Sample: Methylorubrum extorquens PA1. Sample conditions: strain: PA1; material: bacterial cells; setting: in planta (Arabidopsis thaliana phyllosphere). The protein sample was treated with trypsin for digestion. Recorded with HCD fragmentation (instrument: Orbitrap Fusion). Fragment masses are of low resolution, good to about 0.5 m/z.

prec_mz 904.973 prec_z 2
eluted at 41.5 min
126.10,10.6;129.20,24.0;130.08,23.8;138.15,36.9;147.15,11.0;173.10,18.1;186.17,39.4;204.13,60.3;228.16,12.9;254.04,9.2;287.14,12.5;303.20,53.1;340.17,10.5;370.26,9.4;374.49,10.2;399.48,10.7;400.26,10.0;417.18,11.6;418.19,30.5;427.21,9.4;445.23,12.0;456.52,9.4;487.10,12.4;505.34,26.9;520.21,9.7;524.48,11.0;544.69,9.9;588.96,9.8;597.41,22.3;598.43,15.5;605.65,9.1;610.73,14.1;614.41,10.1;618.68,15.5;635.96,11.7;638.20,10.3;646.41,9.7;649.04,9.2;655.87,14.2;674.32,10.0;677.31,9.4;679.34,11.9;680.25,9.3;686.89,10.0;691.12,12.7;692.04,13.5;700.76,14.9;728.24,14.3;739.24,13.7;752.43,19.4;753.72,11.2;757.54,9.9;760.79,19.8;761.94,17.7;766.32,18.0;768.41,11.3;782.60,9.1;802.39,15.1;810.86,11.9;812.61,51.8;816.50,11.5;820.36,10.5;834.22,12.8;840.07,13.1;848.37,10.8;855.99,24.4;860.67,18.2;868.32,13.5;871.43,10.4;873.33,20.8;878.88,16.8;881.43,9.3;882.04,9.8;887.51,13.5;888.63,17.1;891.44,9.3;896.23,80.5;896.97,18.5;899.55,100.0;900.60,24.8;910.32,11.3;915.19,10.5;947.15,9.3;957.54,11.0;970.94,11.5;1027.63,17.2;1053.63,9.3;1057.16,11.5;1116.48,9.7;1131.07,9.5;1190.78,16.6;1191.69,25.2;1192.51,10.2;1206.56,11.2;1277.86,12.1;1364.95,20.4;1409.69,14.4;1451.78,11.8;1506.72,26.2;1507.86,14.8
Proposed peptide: GQTASSSYKPALLSN(+0.98)GVK
Reliability: very strong
Runners-up: none
Mods: deamidation on N15
Bond coverage: 14 of 17
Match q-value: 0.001
Species: Methylorubrum extorquens
Precursor neutral mass: 1807.931 Da
Order taken from the database: G1-Q2, A11-L12, G16-V17
Marked peaks: 899.55 y9 | 896.23 precursor-H2O(2+) | 303.20 y3 | 812.61 y16(2+) | 186.17 b2 | 418.19 y4 | 505.34 y5 | 1506.72 b15 | 1191.69 b12 | 900.60 y9 13C | 1027.63 y10 | 1190.78 y11 | 802.39 y8 | 1507.86 b15 13C | 287.14 b3 | 1277.86 y12 | 445.23 b5 | 1451.78 y14 | 417.18 a5 | 147.15 y1 | 340.17 b4-H2O | 1192.51 b12 13C | 427.21 b5-H2O